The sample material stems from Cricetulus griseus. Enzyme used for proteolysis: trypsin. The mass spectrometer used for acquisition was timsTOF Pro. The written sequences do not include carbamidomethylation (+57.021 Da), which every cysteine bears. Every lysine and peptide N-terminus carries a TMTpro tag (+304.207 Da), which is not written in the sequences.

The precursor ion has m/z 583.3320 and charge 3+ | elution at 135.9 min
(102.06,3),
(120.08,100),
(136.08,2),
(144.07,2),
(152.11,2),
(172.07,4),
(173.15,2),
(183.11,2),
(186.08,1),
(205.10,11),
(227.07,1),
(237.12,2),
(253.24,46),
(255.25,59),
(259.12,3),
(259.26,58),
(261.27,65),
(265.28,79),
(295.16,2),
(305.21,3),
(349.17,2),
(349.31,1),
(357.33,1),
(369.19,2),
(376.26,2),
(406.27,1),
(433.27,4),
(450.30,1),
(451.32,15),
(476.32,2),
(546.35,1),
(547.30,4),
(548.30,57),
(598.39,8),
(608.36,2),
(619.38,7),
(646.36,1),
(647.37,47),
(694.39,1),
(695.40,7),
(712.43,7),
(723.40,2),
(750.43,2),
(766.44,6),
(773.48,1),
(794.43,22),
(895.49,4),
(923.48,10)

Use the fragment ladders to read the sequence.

Precursor: m/z 583.3320; charge: 3+; neutral mass: 1746.974 Da.

y series, reading in from the C-terminus, initial value water plus a proton (19.018):
y1 451.32: +432.30 = K(+304.21)
y2 598.39: +147.07 = F
y3 712.43: +114.04 = N
From the last y ion to the intact peptide (MH+): 1035.55 = residues not identified by this step

b series, N-terminal end first, starting from the mass of a proton (1.007):
b 433.27: +432.26 = possibly Q, or A + G, after taking off the terminal +304.21 (order not shown)
b 548.30: +115.03 = D
b 647.37: +99.07 = V
b 794.43: +147.06 = F
b 923.48: +129.05 = E

Joining the ladders at b 923.48 and y 712.43: 113.08 = L/I

So far the sequence reads [gap 432.26]DVFELNFK, with masses in place of the unread parts. Each L may be isoleucine.

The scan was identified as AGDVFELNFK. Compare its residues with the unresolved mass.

[TMTpro]-AG weighs 432.266, for the gap of 432.26.
Peptide mass: 1746.980 Da (calculated).

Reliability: very high
Peak assignments:
102.06: imm(E)
120.08: imm(F)
305.21: whole tag
433.27: b2
451.32: y1
548.30: b3
598.39: y2
619.38: a4
647.37: b4
695.40: y3-NH3
712.43: y3
766.44: a5
794.43: b5
895.49: a6
923.48: b6